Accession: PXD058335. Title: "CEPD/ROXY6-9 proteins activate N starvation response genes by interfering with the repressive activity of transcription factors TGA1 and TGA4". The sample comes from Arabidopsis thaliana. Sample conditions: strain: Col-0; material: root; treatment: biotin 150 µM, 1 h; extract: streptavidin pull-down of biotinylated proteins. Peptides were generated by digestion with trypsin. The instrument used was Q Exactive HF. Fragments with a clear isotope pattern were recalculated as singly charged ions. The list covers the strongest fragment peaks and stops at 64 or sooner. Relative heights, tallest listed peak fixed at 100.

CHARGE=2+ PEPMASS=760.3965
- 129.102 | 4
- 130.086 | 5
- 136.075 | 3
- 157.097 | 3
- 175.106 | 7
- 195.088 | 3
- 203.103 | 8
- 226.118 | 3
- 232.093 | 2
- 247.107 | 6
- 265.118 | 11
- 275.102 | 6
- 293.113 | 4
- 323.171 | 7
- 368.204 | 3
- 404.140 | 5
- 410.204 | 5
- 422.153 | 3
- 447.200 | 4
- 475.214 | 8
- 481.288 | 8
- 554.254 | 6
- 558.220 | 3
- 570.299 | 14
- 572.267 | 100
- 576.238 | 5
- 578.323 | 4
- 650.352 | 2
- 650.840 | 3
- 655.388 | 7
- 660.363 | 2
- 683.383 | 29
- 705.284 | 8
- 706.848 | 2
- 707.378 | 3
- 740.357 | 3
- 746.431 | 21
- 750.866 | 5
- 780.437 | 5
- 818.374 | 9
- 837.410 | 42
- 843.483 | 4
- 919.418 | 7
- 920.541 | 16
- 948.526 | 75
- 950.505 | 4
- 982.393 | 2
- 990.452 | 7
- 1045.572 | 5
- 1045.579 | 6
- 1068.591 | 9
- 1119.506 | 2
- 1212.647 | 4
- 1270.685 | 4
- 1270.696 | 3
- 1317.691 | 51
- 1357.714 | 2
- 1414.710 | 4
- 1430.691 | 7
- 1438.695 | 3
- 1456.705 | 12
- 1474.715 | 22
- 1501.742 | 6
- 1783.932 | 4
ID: TTPNRLPPAPPQSGS (0.99)
Formula: C65H106N20O22
Calculated mass: 1518.7791 Da
Precursor mass error: -0.4 ppm
Share of listed intensity explained: 62%
Backbone bonds with an ion: 8 of 14
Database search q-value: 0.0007
Measured neutral mass: 1518.778 Da
Specificity: one end was not made by the enzyme
Order not fixed by the main ion series: P3-R5, P8-A9, P11-Q12, G14-S15
Labelled peaks:
- 129.102 | 4 ?
- 130.086 | 5 ?
- 136.075 | 3 ?
- 157.097 | 3 ?
- 175.106 | 7 a2
- 195.088 | 3 ?
- 203.103 | 8 b2
- 226.118 | 3 int(PQ)
- 232.093 | 2 y3-H2O
- 247.107 | 6 ?
- 265.118 | 11 ?
- 275.102 | 6 ?
- 293.113 | 4 ?
- 323.171 | 7 int(PPQ)
- 368.204 | 3 int(PNR)
- 404.140 | 5 ?
- 410.204 | 5 int(PPQS)
- 422.153 | 3 ?
- 447.200 | 4 ?
- 475.214 | 8 y5
- 481.288 | 8 int(PNRL)
- 554.254 | 6 y6-H2O
- 558.220 | 3 ?
- 570.299 | 14 b5
- 572.267 | 100 y6
- 576.238 | 5 ?
- 578.323 | 4 ?
- 650.352 | 2 ?
- 650.840 | 3 y13-NH3++
- 655.388 | 7 a6
- 660.363 | 2 ?
- 683.383 | 29 b6
- 705.284 | 8 ?
- 706.848 | 2 ?
- 707.378 | 3 ?
- 740.357 | 3 y8
- 746.431 | 21 ?
- 750.866 | 5 ?
- 780.437 | 5 b7
- 818.374 | 9 ?
- 837.410 | 42 y9
- 843.483 | 4 ?
- 919.418 | 7 ?
- 920.541 | 16 ?
- 948.526 | 75 b9
- 950.505 | 4 ?
- 982.393 | 2 ?
- 990.452 | 7 ?
- 1045.572 | 5 ?
- 1045.579 | 6 b10
- 1068.591 | 9 ?
- 1119.506 | 2 ?
- 1212.647 | 4 ?
- 1270.685 | 4 b12
- 1270.696 | 3 ?
- 1317.691 | 51 y13
- 1357.714 | 2 b13
- 1414.710 | 4 ?
- 1430.691 | 7 ?
- 1438.695 | 3 ?
- 1456.705 | 12 ?
- 1474.715 | 22 ?
- 1501.742 | 6 ?
- 1783.932 | 4 ?